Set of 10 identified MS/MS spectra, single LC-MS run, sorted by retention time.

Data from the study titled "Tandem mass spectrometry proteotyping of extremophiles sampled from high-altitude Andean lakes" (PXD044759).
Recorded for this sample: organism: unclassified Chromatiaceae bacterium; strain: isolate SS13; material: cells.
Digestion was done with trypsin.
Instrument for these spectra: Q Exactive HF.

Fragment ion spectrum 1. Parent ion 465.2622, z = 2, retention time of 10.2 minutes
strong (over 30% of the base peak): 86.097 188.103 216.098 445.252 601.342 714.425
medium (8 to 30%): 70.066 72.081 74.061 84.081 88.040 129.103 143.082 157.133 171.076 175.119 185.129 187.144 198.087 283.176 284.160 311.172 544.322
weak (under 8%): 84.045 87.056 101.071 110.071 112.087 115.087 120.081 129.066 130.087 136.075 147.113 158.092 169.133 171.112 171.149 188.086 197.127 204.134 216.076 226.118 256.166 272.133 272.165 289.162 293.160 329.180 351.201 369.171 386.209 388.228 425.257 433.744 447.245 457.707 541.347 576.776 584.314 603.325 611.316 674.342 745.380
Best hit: NTIGVGVNR - 99%
PTMs: none
What each peak is:
mz,ion
601.342,y6
86.097,imm. L/I
445.252,y4
216.098,b2
714.425,y7
188.103,a2
198.087,b2-H2O
72.081,imm. V
175.119,y1
544.322,y5
311.172,b3-H2O
74.061,imm. T
87.056,a1
289.162,y2
329.180,b3
272.133,y2-NH3
584.314,y6-NH3
158.092,y1-NH3
388.228,y3
256.166,int VGV
171.112,int IG
112.087,imm. R-NH3

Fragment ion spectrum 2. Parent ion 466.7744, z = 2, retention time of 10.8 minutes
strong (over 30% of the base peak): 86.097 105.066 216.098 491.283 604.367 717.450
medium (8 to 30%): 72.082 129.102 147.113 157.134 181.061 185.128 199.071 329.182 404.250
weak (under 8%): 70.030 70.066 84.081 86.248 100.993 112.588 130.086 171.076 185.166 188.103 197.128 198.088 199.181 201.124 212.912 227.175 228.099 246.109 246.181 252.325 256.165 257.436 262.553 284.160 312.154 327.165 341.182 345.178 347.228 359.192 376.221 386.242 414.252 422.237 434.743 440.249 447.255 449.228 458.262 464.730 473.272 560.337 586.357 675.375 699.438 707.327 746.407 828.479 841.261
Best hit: SQLISGTVK - 99%
PTMs: none
What each peak is:
mz,ion
216.098,b2
86.097,imm. L/I
717.450,y7
604.367,y6
491.283,y5
329.182,b3
72.082,imm. V
129.102,y1-H2O
147.113,y1
199.071,b2-NH3
404.250,y4
246.181,y2
414.252,y8-H2O^2
188.103,a2
84.081,imm. K-NH3
473.272,y5-H2O
227.175,int LI
828.479,y8-NH3
458.262,p-NH3^2
312.154,b3-NH3
130.086,y1-NH3
359.192,int ISGT
347.228,y3
198.088,b2-H2O
201.124,int IS
386.242,y4-H2O
699.438,y7-H2O
345.178,int SGTV
246.109,int SGT
199.181,int LI-CO
586.357,y6-H2O
228.099,int SGT-H2O

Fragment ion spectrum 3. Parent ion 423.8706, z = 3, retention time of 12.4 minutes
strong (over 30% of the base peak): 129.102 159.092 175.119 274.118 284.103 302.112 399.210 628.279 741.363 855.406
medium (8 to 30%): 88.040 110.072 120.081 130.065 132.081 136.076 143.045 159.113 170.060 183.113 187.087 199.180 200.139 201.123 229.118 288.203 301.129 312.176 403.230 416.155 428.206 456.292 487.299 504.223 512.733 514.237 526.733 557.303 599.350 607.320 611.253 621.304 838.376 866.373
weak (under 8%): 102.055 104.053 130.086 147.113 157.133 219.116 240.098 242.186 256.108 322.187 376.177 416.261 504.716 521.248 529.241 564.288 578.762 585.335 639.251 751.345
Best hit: LDWNINDSHR - 99%
PTMs: none
What each peak is:
mz,ion
628.279,y5
159.092,imm. W
855.406,y7
741.363,y6
274.118,int DW-CO
175.119,y1
399.210,y3
302.112,int DW
514.237,y4
201.123,a2
512.733,y8-NH3^2
229.118,b2
838.376,y7-NH3
301.129,int WN
416.155,int DWN
611.253,y5-NH3
312.176,y2
88.040,imm. D
110.072,imm. H
428.206,y7^2
529.241,b4
521.248,y8^2
578.762,y9^2

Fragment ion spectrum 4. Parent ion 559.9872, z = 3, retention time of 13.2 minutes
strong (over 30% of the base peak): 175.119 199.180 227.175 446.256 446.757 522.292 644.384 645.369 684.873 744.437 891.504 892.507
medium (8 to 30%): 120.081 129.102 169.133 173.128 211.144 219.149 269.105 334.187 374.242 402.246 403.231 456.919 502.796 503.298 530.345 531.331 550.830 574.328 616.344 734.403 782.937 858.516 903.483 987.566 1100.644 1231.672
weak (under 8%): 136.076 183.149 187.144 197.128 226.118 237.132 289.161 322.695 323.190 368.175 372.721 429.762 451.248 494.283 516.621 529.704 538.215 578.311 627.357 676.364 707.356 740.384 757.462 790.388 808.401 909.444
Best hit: IPVHMIETINKLNR - 99%
PTMs: none
What each peak is:
mz,ion
684.873,y11^2
644.384,y5
175.119,y1
522.292,y13^3
456.919,y11^3
616.344,y10^2
402.246,y3
1100.644,y9
782.937,y13^2
1231.672,y10
987.566,y8
530.345,y4
858.516,y7
734.403,y12^2
903.483,b8-H2O
550.830,y9^2
211.144,b2
334.187,int PVH
676.364,y11-NH3^2
322.695,y5^2
578.311,b5
707.356,int PVHMIE
183.149,a2
757.462,y6
368.175,int VHM
627.357,y5-NH3
289.161,y2
429.762,y7^2
494.283,y8^2

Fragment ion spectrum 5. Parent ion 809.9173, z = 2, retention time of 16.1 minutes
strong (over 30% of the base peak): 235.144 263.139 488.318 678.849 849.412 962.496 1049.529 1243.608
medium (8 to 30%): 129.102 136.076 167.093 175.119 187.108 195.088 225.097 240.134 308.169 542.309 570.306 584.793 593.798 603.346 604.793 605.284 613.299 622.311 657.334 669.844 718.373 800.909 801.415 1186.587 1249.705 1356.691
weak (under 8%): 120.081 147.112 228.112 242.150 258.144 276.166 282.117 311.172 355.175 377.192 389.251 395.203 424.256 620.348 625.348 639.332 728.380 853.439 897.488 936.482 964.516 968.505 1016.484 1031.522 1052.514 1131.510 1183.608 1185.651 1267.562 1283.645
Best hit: YVIGHSIMDDVLTR - 99%
PTMs: none
What each peak is:
mz,ion
1049.529,y9
235.144,a2
263.139,b2
1243.608,y11
962.496,y8
849.412,y7
678.849,y12^2
488.318,y4
593.798,y10^2
603.346,y5
136.076,imm. Y
1356.691,y12
1186.587,y10
622.311,y11^2
570.306,b5
542.309,a5
175.119,y1
801.415,p-H2O^2+i
195.088,int GH
584.793,y10-H2O^2
718.373,y6
800.909,p-H2O^2
669.844,y12-H2O^2
308.169,int IGH
657.334,b6
167.093,int GH-CO
225.097,int HS
613.299,y11-H2O^2
389.251,y3
1031.522,y9-H2O
395.203,int IGHS
1131.510,b10
276.166,y2
282.117,int GHS
1016.484,b9
728.380,y13^2

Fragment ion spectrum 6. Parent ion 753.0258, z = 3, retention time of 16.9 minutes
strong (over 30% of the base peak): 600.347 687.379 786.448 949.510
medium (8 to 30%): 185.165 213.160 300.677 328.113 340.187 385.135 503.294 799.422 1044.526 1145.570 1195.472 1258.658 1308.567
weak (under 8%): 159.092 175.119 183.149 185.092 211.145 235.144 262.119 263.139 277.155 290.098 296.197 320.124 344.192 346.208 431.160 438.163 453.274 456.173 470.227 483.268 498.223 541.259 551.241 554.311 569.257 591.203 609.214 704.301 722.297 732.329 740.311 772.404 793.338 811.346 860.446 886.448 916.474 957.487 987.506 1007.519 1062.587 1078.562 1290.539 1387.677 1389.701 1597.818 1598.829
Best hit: SSDSSYLAGPDDIYVSPSQIR - 99%
PTMs: none
What each peak is:
mz,ion
687.379,y6
600.347,y5
786.448,y7
949.510,y8
385.135,int GPDD
503.294,y4
300.677,y5^2
328.113,int PDD
1195.472,b12
1308.567,b13
811.346,b8
235.144,int YV-CO
175.119,y1
344.192,y6^2
740.311,b7
609.214,b6-H2O
793.338,b8-H2O
1062.587,y9
722.297,b7-H2O
290.098,b3
263.139,int YV
1290.539,b13-H2O
185.092,int SP
1389.701,y12
277.155,int YL

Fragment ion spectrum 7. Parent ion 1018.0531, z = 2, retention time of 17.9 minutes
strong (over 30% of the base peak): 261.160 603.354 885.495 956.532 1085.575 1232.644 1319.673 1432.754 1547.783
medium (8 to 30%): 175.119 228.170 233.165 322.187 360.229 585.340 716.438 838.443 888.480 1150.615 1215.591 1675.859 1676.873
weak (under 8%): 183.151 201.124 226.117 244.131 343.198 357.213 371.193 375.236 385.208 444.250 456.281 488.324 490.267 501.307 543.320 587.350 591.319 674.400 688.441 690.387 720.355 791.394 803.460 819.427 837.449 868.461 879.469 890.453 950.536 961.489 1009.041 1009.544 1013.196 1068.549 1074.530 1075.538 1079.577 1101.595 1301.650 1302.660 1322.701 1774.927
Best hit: IFVKDISFEAPNAPAIFR - 99%
PTMs: none
What each peak is:
mz,ion
885.495,y8
1319.673,y12
956.532,y9
603.354,b5
1547.783,y14
261.160,b2
1085.575,y10
1232.644,y11
1432.754,b13
233.165,a2
716.438,b6
228.170,int VK
838.443,y15^2
175.119,y1
360.229,b3
585.340,b5-H2O
322.187,y2
1150.615,b10
343.198,int VKD
950.536,b8
674.400,y6
244.131,int KD
803.460,b7
357.213,int KDI
490.267,int FVKD
1302.660,y12-NH3
1009.544,p-NH3^2
1079.577,b9
488.324,b4
688.441,a6
201.124,int IS
868.461,y8-NH3
456.281,int VKDI
879.469,y16-NH3^2
1009.041,p-H2O^2
1068.549,y10-NH3

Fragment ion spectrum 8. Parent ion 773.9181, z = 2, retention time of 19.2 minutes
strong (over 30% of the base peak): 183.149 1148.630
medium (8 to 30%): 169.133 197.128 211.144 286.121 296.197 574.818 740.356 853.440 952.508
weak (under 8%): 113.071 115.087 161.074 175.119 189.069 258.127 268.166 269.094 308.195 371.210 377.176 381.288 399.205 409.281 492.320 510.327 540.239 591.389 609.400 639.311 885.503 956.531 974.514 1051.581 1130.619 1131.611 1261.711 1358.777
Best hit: GMPIPVVITVYSDR - 99%
PTMs: none
What each peak is:
mz,ion
1148.630,y10
183.149,int PI-CO
952.508,y8
286.121,b3
853.440,y7
740.356,y6
197.128,int PV
211.144,int PI
296.197,int PVV
169.133,int PV-CO
574.818,y10^2
175.119,y1
1358.777,y12
1051.581,y9
371.210,a4
189.069,b2
540.239,y4
161.074,a2
639.311,y5
399.205,b4
409.281,int IPVV
1261.711,y11
510.327,int PVVIT
1131.611,y10-NH3
377.176,y3
1130.619,y10-H2O
308.195,int PIP
609.400,int PVVITV
258.127,a3

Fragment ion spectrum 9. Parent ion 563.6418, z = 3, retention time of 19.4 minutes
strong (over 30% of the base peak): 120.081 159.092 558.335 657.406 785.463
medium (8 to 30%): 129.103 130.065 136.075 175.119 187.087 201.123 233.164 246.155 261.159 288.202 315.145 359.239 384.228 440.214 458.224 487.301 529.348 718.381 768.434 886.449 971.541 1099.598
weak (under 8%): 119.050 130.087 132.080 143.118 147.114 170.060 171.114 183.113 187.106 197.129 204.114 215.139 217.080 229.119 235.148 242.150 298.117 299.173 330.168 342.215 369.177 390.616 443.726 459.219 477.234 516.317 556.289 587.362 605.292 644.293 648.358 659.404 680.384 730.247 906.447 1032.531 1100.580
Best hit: IFSELGAWQVAQLAR - 99%
PTMs: none
What each peak is:
mz,ion
558.335,y5
657.406,y6
159.092,imm. W
120.081,imm. F
785.463,y7
175.119,y1
487.301,y4
359.239,y3
233.164,a2
768.434,y7-NH3
315.145,int WQ
261.159,b2
718.381,b7
971.541,y8
246.155,y2
1099.598,y10
886.449,b8-H2O
330.168,int SEL
242.150,int QL
143.118,int LG-CO
217.080,int SE
459.219,b4-H2O
477.234,b4
299.173,int QVA
171.114,int LG
342.215,y3-NH3

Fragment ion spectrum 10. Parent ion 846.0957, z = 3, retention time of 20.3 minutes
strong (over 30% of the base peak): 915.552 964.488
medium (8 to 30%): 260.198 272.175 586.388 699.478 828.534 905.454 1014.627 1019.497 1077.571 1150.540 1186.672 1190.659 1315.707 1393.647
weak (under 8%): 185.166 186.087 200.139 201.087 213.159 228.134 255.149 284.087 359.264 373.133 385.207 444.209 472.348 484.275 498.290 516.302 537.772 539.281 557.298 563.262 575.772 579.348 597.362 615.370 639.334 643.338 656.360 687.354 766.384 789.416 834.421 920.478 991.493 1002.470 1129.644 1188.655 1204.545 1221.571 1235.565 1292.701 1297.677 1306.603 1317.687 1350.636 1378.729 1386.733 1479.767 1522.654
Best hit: AKLENMFANMEAGDVSELNIVLK - 85%; alternatively AKLENMFANMAEGDVSELNIVLK - 15%
The peaks leave doubt about the order of one residue pair.
PTMs: none
What each peak is for the leading candidate:
mz,ion
915.552,y8
1019.497,b9
1186.672,y11
1014.627,y9
828.534,y7
699.478,y6
905.454,b8
1150.540,b10
260.198,y2
586.388,y5
1129.644,y10
834.421,b7
687.354,b6
200.139,b2
1386.733,y13
359.264,y3
472.348,y4
575.772,b10^2
1522.654,b14
444.209,int SELN
1002.470,b9-NH3
373.133,int EAGD
1350.636,b12
539.281,b5-NH3